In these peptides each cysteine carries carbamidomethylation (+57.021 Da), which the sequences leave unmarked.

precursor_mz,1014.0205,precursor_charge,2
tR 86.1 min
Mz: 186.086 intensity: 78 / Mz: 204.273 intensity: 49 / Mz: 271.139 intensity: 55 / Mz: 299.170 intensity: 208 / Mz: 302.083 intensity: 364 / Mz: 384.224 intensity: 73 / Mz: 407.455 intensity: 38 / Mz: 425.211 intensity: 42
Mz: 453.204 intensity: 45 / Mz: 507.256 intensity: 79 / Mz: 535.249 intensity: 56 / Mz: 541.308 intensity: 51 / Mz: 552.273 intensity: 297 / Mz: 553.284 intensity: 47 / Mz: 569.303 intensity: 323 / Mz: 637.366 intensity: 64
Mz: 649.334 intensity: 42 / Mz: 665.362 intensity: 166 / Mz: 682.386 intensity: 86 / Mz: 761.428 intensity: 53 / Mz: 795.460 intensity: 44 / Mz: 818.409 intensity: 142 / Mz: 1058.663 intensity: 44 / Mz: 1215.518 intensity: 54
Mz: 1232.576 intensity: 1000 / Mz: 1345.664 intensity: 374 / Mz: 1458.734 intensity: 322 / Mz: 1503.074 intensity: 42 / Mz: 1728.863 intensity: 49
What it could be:
* NALGNVILPTTDGLENGSNK	90%
Formula: C85H143N25O32; Theoretical neutral mass: 2026.0331 Da; Matched intensity: 77%; Cleavages seen: 6 of 19; Protein: Lipoprotein (BSQ49_09415, A0A3S6QRN5); Organism: Liquorilactobacillus hordei; Precursor neutral mass: 2026.026 Da; Residues whose order the peaks leave open: N1-A2, G4-V6, P9-D12, G13-K20
Fragment assignments: 186.086: b2+; 271.139: int. GNV; 299.170: b3+; 384.224: int. LGNV; 453.204: b5-NH3+; 541.308: a6+; 552.273: b6-NH3+; 569.303: b6+; 665.362: b7-NH3+; 682.386: b7+; 795.460: b8+; 818.409: y8+; 1232.576: y12+; 1345.664: y13+; 1458.734: y14+; 1728.863: y17+

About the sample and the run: Conditions of this sample: organism: Liquorilactobacillus hordei; strain: TMW 1.1822; material: whole culture cells; treatment: none (single culture); time: 10 hour; medium: water kefir medium. Cleavage enzyme: trypsin. The mass spectrometer used was Q Exactive HF, with HCD as the fragmentation method.